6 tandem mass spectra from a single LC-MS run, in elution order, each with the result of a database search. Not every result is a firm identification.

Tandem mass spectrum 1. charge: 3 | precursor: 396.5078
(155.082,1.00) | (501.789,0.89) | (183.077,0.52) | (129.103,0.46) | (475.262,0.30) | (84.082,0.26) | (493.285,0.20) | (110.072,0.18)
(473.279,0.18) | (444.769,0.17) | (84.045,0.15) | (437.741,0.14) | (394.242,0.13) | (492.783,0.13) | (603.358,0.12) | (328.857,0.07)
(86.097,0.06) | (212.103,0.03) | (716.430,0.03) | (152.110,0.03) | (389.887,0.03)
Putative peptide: no peptide assigned
Observed mass: 1186.502 Da

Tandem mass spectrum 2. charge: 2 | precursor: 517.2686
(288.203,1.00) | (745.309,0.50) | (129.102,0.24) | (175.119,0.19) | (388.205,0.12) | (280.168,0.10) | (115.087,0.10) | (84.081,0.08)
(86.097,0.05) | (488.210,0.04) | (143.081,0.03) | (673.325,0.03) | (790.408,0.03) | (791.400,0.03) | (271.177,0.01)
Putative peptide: none found
Observed mass: 1032.523 Da

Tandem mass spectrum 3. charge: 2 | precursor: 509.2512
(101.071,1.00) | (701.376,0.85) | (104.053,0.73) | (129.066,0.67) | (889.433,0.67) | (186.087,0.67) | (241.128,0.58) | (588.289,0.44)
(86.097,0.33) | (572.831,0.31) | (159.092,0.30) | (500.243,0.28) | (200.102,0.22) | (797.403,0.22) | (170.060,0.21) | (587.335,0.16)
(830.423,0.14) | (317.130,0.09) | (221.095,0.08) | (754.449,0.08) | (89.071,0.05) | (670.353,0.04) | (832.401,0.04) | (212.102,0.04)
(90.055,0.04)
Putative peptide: no confident match
Observed mass: 1016.488 Da

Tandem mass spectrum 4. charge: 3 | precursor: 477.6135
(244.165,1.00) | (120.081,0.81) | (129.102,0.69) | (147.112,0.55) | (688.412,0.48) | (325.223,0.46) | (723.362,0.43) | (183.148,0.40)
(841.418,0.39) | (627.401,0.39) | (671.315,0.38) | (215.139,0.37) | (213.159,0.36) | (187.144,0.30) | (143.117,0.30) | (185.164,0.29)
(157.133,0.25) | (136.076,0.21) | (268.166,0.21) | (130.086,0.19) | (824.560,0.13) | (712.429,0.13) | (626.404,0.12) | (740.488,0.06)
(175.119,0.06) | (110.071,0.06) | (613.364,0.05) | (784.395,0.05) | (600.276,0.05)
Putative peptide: none found
Observed mass: 1429.819 Da

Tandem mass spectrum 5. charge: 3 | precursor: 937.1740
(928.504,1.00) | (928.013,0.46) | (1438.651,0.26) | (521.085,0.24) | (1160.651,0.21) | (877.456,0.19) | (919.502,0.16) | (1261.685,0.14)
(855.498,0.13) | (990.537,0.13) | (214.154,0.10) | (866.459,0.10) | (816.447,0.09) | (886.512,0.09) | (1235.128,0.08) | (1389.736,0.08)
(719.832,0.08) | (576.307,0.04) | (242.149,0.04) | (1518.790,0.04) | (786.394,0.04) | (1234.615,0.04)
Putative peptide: unidentified
Observed mass: 2808.500 Da

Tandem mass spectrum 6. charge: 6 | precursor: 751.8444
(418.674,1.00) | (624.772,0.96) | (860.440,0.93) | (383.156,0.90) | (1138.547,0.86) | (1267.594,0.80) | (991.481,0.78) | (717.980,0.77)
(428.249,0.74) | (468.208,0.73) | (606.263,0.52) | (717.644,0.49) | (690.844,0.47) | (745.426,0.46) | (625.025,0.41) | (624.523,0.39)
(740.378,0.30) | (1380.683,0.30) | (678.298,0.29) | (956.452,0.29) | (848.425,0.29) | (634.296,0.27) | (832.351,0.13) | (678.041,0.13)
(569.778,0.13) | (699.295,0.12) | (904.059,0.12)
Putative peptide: unidentified
Observed mass: 4505.023 Da

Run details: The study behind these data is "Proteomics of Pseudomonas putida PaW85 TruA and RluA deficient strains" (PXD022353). Sample source (organism): Pseudomonas putida KT2440. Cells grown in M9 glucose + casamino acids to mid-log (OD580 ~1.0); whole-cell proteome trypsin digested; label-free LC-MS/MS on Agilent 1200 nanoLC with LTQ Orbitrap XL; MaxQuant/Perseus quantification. Conditions of this sample: strain: PaW85 (KT2440 isogenic); material: whole cells; genotype: wild type; medium: M9 glucose + casamino acids; time: mid-log phase. Digested with trypsin. For these measurements the instrument was LTQ Orbitrap XL.